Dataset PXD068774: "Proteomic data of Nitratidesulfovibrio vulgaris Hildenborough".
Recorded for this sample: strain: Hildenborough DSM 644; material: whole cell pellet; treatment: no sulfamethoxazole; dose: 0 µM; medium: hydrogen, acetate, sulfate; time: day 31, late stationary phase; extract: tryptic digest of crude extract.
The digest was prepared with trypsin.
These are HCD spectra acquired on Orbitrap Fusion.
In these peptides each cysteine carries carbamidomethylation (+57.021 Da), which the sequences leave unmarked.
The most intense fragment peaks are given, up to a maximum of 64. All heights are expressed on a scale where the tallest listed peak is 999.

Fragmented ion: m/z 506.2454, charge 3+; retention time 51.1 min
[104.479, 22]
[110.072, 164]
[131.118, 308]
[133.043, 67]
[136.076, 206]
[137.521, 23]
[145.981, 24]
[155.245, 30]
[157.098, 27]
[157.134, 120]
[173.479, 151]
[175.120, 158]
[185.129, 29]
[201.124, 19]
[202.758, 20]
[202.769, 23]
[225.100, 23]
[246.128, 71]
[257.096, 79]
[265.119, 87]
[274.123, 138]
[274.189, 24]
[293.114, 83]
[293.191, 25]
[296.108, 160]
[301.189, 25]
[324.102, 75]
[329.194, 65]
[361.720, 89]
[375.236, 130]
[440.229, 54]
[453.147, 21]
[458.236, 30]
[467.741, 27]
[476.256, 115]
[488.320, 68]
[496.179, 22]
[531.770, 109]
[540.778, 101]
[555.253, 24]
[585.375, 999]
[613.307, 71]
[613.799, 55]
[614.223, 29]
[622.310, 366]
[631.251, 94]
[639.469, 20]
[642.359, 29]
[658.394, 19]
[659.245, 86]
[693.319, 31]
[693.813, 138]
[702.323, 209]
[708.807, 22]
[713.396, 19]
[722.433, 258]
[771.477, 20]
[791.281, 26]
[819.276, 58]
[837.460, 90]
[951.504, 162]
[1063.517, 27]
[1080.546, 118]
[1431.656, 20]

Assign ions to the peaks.
y1 +R 175.120
y2 +V 274.189
y3 +T 375.236
y4 +I 488.320
y5 +P 585.375
y5++ 293.191
y6 +H 722.433
y6++ 361.720
y7 +D 837.460
y8 +N 951.504
y8++ 476.256
y9 +E 1080.546
y9++ 540.778
y10++ +Y 622.310
y11++ +C 702.323
b2 +LC 274.123
y8-NH3++ 467.741
y9-NH3 1063.517
y9-H2O++ 531.770
y10-H2O++ 613.307
y10-NH3++ 613.799
y11-H2O++ 693.319
y11-NH3++ 693.813
a2 246.128
int TV 201.124
int YE-CO 265.119
int YE 293.114
int CY-CO 296.108
int CY 324.102
int CYE 453.147
int ENDH 496.179
imm H 110.072
imm C(cam) 133.043
imm Y 136.076

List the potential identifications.
LCYENDHPITVR, very strong

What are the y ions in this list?
y1, y2, y3, y4, y5, y6, y7, y8, y9, y10 and y11.